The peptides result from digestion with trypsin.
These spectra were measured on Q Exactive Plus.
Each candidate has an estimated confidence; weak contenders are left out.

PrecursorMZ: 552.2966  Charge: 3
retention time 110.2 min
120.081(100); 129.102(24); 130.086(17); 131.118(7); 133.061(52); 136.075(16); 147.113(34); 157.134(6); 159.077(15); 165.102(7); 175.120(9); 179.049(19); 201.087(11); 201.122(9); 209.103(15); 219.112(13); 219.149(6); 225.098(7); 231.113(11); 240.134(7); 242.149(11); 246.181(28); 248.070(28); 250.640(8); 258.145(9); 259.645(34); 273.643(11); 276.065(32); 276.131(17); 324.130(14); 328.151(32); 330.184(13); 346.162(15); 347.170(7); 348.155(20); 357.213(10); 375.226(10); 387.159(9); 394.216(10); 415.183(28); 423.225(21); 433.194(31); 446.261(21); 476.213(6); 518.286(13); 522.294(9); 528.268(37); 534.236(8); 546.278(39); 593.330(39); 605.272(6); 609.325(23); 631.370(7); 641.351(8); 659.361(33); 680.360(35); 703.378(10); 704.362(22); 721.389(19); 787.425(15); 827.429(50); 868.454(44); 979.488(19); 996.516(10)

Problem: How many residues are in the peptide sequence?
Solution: Number of residues: 14.

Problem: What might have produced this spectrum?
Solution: HAHSILQFQFAEVK (confidence 0.99)

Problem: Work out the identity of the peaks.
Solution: imm. F at 120.081, y1-H2O+ at 129.102, y1-NH3+ at 130.086, y1+ at 147.113, int. AE at 201.087, int. SI at 201.122, b2+ at 209.103, int. FA at 219.112, int. HS at 225.098, int. LQ at 242.149, y2+ at 246.181, b5++ at 273.643, b3-H2O+ at 328.151, b6++ at 330.184, b3+ at 346.162, int. QFA at 347.170, int. FAE at 348.155, y3-H2O+ at 357.213, y3+ at 375.226, b7++ at 394.216, b4-H2O+ at 415.183, b4+ at 433.194, y4+ at 446.261, int. QFAE at 476.213, a5+ at 518.286, b5-H2O+ at 528.268, b5+ at 546.278, y5+ at 593.330, a6+ at 631.370, b6-H2O+ at 641.351, b6+ at 659.361, y6-H2O+ at 703.378, y6-NH3+ at 704.362, y6+ at 721.389, b7+ at 787.425, y7+ at 868.454, y8-NH3+ at 979.488, y8+ at 996.516

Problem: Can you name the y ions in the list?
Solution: y1, y2, y3, y4, y5, y6, y7 and y8.

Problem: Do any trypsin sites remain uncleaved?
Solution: No.